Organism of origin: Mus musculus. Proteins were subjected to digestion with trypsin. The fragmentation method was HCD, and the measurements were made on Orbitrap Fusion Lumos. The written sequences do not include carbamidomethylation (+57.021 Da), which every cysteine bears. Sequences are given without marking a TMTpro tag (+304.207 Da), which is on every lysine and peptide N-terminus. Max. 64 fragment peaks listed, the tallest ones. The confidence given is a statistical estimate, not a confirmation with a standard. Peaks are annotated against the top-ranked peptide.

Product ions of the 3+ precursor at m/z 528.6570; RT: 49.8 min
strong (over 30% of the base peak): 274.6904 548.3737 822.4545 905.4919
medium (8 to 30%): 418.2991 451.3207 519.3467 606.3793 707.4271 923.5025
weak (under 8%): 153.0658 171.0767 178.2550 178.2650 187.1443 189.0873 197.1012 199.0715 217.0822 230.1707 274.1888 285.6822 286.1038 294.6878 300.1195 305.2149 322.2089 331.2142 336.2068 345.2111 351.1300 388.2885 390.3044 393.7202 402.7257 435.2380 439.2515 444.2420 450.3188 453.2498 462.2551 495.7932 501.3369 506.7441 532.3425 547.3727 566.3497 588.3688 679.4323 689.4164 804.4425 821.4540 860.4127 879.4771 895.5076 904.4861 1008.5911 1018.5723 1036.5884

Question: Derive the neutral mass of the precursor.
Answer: In daltons, 1582.949, from (m/z − 1.00728) × 3.

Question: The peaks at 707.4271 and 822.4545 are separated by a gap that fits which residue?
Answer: The residue matching the gap of 115.0274 is aspartate (D), residue mass 115.0269.

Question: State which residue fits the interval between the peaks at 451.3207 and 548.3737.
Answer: The gap equals 97.0530 and corresponds to proline (P), which has a residue mass of 97.0528.

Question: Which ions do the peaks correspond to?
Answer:
ion	m/z
int TS-H2O	171.0767
int TS	189.0873
int TD-H2O	199.0715
int TD	217.0822
y2 2+	274.6904
intact tag	305.2149
a1	390.3044
b1	418.2991
y1	451.3207
b2-H2O	501.3369
b2	519.3467
y2	548.3737
b3-H2O	588.3688
b3	606.3793
a4	679.4323
b4-H2O	689.4164
b4	707.4271
b5-H2O	804.4425
b5	822.4545
a6	895.5076
b6-H2O	905.4919
b6	923.5025
a7	1008.5911
b7-H2O	1018.5723
b7	1036.5884

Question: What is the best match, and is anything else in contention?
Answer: LTSTDTIPK (0.99)

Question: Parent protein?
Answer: Protein 4.1 (Epb41, P48193), residues 490 to 498.

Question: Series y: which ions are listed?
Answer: y1 and y2.